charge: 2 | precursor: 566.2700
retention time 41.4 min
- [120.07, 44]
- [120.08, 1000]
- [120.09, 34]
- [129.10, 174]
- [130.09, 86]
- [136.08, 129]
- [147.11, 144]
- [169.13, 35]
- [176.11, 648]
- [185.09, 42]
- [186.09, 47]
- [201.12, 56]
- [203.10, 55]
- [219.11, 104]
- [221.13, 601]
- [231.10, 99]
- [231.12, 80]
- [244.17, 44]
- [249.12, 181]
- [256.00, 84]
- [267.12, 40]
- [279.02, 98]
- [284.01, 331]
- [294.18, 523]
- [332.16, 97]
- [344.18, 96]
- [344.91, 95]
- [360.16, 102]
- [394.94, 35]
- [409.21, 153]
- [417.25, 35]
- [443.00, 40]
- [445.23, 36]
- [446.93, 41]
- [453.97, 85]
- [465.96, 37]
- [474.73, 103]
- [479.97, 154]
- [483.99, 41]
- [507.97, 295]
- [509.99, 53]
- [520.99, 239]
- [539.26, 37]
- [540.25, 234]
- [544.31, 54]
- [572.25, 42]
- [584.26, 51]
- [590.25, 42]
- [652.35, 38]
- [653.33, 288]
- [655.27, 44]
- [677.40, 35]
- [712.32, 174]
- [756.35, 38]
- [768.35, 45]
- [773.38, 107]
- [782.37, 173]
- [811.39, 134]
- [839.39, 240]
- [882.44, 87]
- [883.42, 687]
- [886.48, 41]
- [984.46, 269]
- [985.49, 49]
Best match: FTTELMN[Deamidated]FK
Conf.: confident
PTMs: deamidation on N7
Calculated monoisotopic mass: 1130.5318 Da
Mass error: -5.6 ppm
Organism: Homo sapiens
Measured neutral mass: 1130.525 Da
Order not shown by the fragments: none
Peaks accounted for: imm F = 120.08, y1-H2O = 129.10, y1-NH3 = 130.09, y1 = 147.11, int TT-H2O = 185.09, int TT = 203.10, a2 = 221.13, int TE = 231.10, b2-H2O = 231.12, b2 = 249.12, y2 = 294.18, b3-H2O = 332.16, int TEL = 344.18, int LMN[Deamidated] = 360.16, y3 = 409.21, int TTEL = 445.23, y4 = 540.25, y5 = 653.33, y6 = 782.37, y7 = 883.42, y8 = 984.46

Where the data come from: organism=Homo sapiens. Cleavage enzyme: trypsin. Fragmentation = HCD.